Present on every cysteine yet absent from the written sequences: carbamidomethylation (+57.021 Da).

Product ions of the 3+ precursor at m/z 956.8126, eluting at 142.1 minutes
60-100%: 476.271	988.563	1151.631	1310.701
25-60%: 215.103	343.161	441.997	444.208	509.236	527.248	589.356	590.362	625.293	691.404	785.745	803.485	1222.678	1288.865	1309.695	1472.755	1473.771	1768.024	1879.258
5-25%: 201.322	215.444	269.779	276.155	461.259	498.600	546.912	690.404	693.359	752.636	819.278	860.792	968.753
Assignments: 276.155 (y2 +EK); 476.271 (y4 +SL); 589.356 (y5 +L); 690.404 (y6 +T); 803.485 (y7 +L); 988.563 (y9 +GQ); 1151.631 (y10 +Y); 1222.678 (y11 +A); 1309.695 (y12 +S); 1472.755 (y13 +Y); 215.103 (b2 +DV); 343.161 (b3 +Q); 444.208 (b4 +T); 527.248 (b5-H2O); 625.293 (PIENNG internal); 1310.701 (y12 13C); 1473.771 (y13 13C)
Call: DVQTTNPIENNGLYSAYGQLTLSLEK
ID confidence: secure
Modified residues: none
Molecular formula: C125H198N32O45
Calculated mass: 2867.4189 Da
Precursor mass error: -1.0 ppm
Intensity explained: 62%
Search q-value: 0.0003
Neutral mass: 2867.416 Da
Residues the ladder does not order: D1-V2, T5-L13, G18-Q19, S23-L24, E25-K26

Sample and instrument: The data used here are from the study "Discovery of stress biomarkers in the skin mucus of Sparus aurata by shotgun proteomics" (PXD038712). Organism: Sparus aurata. Sample details: material: skin mucus; treatment: hypoxia. Digestion: trypsin. Measured on Q Exactive.